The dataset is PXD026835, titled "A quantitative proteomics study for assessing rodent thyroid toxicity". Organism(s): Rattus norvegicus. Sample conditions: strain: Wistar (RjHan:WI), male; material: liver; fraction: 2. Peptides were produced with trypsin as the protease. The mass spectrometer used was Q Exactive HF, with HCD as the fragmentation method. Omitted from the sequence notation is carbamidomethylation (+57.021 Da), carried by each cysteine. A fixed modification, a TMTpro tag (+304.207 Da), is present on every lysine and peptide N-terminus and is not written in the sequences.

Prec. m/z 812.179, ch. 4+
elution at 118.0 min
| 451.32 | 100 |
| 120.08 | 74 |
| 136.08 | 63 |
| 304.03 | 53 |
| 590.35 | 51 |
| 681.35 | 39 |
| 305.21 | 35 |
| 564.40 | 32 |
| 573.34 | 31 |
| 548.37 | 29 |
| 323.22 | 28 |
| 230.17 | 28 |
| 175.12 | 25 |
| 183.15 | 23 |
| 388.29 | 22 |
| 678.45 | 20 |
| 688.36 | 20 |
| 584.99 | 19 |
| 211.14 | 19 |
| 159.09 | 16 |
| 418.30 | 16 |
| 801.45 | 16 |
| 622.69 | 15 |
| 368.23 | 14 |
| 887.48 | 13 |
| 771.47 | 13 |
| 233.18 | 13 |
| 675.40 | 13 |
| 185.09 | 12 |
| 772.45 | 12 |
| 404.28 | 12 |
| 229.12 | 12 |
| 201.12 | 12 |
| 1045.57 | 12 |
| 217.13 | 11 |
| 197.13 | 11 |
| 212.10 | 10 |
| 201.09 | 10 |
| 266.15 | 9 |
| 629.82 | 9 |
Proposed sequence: LGDPAEYAHLVQM(ox)VIENPFLN(deam)GEVIR [very likely]
Modifications: oxidation on M13 and deamidation on N21
Chemical formula: C140[13C]7H230N34[15N]2O44S
Matched intensity: 38%
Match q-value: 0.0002
Species: Rattus norvegicus
Precursor neutral mass: 3244.687 Da
Residues whose order the peaks leave open: G2-D3, P4-E6, Y7-H9, L10-N17, P18-F19, G22-I25
Ion assignments: {"y1": 175.12, "y5": 573.34, "y6": 688.36, "y7": 801.45, "y9": 1045.57, "b1": 418.30, "b3": 590.35, "b6": 887.48, "b9²⁺": 629.82, "F immonium": 120.08, "Y immonium": 136.08, "intact tag": 305.21}